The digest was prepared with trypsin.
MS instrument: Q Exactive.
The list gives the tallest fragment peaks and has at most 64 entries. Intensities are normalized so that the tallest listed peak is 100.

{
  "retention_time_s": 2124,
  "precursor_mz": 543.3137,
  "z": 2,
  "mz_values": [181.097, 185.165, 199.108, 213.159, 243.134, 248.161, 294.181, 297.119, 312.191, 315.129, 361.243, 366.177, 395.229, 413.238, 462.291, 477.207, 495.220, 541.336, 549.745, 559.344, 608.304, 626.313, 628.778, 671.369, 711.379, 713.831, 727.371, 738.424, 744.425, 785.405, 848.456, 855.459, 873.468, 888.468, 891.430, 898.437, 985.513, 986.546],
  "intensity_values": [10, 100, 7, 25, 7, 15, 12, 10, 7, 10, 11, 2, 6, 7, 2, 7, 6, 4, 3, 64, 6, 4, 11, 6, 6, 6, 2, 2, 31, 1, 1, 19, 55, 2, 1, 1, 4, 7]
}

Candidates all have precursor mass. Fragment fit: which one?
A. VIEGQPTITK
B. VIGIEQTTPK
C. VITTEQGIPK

Pick A, VIEGQPTITK.

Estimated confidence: very high, 99%
Fragment ions: 181.097 = internal PT-H2O, 185.165 = a2, 199.108 = internal PT, 213.159 = b2, 243.134 = internal IE, 248.161 = y2, 294.181 = internal PTI-H2O, 297.119 = internal EGQ-H2O, 312.191 = internal PTI, 315.129 = internal EGQ, 361.243 = y3, 413.238 = internal PTIT, 462.291 = y4, 541.336 = y5-H2O, 559.344 = y5, 744.425 = y7, 855.459 = y8-H2O, 873.468 = y8, 986.546 = y9